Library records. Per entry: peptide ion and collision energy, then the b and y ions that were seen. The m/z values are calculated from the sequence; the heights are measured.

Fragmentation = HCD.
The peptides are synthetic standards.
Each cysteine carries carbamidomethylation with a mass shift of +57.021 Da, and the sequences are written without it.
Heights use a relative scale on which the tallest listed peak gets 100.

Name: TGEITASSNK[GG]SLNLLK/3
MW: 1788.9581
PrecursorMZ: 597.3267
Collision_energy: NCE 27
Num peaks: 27
147.113 19 y1
159.076 48 b2
187.144 3 y3(2+)
260.197 14 y2
288.119 74 b3
373.281 7 y3
401.203 14 b4
465.293 5 y7(2+)
487.324 14 y4
502.251 4 b5
522.314 8 y8(2+)
565.830 12 y9(2+)
573.288 3 b6
600.408 11 y5
609.346 33 y10(2+)
644.865 32 y11(2+)
687.440 44 y6
695.388 100 y12(2+)
751.930 54 y13(2+)
816.452 29 y14(2+)
844.963 36 y15(2+)
929.578 11 y7
1043.621 8 y8
1130.653 13 y9
1217.685 18 y10
1288.722 8 y11
1389.770 4 y12

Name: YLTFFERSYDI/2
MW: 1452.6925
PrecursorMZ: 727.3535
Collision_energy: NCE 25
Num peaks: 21
132.102 7 y1
247.129 24 y2
277.155 65 b2
378.202 27 b3
410.192 2 y3
525.271 3 b4
538.756 3 y8(2+)
589.280 9 y9(2+)
645.822 2 y10(2+)
653.325 15 y5
661.806 13 b10(2+)
672.339 2 b5
782.368 18 y6
929.436 54 y7
957.483 4 b7
1044.515 6 b8
1076.505 45 y8
1177.552 100 y9
1207.578 13 b9
1290.636 8 y10
1322.605 8 b10

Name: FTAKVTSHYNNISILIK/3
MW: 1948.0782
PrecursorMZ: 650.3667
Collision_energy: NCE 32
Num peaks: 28
147.113 100 y1
187.144 3 y3(2+)
249.123 51 b2
260.197 51 y2
373.281 30 y3
436.735 25 b8(2+)
448.255 4 b4
486.365 4 y4
547.324 15 b5
573.397 24 y5
575.288 15 b10(2+)
607.848 14 y10(2+)
632.309 49 b11(2+)
686.481 7 y6
688.852 30 b12(2+)
701.888 24 y12(2+)
732.367 47 b13(2+)
735.404 12 b7
751.422 28 y13(2+)
788.910 20 b14(2+)
800.524 16 y7
815.470 16 y14(2+)
845.452 7 b15(2+)
850.988 34 y15(2+)
872.462 21 b8
901.512 19 y16(2+)
914.567 35 y8
1077.630 29 y9

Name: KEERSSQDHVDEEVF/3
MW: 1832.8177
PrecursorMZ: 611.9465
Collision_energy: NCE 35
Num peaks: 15
166.086 100 y1
258.145 1 b2
265.155 11 y2
480.723 5 b8(2+)
543.289 2 b4
549.252 48 b9(2+)
598.786 30 b10(2+)
656.300 62 b11(2+)
720.821 54 b12(2+)
785.342 80 b13(2+)
834.877 13 b14(2+)
845.411 4 b7
960.438 15 b8
1097.497 4 b9
1196.565 1 b10

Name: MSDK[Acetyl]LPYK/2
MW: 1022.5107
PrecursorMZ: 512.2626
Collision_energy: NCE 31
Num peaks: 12
147.113 11 y1
219.080 12 b2
310.176 9 y2
334.107 1 b3
407.229 100 y3
446.742 2 y7(2+)
504.212 5 b4
520.313 17 y4
617.296 2 b5
690.419 19 y5
805.445 39 y6
892.477 90 y7

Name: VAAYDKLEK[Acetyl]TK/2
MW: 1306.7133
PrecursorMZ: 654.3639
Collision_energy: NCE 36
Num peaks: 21
147.113 16 y1
171.113 100 b2
242.150 43 b3
248.160 25 y2
394.747 11 y6(2+)
405.213 2 b4
418.266 41 y3
452.261 12 y7(2+)
533.793 30 y8(2+)
547.309 41 y4
569.311 33 y9(2+)
604.830 30 y10(2+)
648.335 3 b6
660.393 55 y5
761.419 5 b7
788.488 42 y6
890.462 12 b8
903.515 56 y7
1066.578 29 y8
1137.615 27 y9
1208.652 10 y10

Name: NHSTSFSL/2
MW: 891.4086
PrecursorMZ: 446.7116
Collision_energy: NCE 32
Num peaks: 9
110.071 10 imm(H)
132.102 99 y1
219.134 77 y2
252.109 100 b2
339.141 29 b3
440.189 14 b4
527.221 34 b5
674.289 14 b6
761.321 7 b7

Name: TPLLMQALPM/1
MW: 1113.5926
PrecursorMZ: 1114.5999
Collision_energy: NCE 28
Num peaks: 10
199.108 2 b2
247.111 11 y2
312.192 18 b3
360.195 3 y3
425.276 32 b4
556.316 22 b5
559.291 2 y5
684.375 27 b6
755.412 100 b7
868.496 48 b8

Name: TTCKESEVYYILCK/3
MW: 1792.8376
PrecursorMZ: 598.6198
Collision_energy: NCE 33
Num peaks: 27
147.113 17 y1
203.103 19 b2
267.159 1 y4(2+)
307.143 100 y2
348.691 3 y5(2+)
354.155 2 b6(2+)
363.133 2 b3
418.676 7 b7(2+)
420.228 84 y3
430.223 5 y6(2+)
468.211 4 b8(2+)
491.228 4 b4
533.312 62 y4
549.742 1 b9(2+)
620.271 10 b5
696.375 64 y5
707.303 7 b6
716.363 2 y11(2+)
796.378 5 y12(2+)
836.345 31 b7
859.438 37 y6
935.414 20 b8
958.507 6 y7
1098.477 6 b9
1174.581 2 y9
1261.541 1 b10
1303.624 2 y10

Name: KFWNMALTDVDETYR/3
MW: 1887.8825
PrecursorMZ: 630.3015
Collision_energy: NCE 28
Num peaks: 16
175.119 27 y1
338.182 9 y2
389.689 11 b6(2+)
439.230 13 y3
496.755 11 b8(2+)
568.273 28 y4
576.293 14 b4
683.299 100 y5
707.333 23 b5
778.370 43 b6
782.368 29 y6
891.455 26 b7
897.395 39 y7
998.443 29 y8
1107.529 25 b9
1111.527 8 y9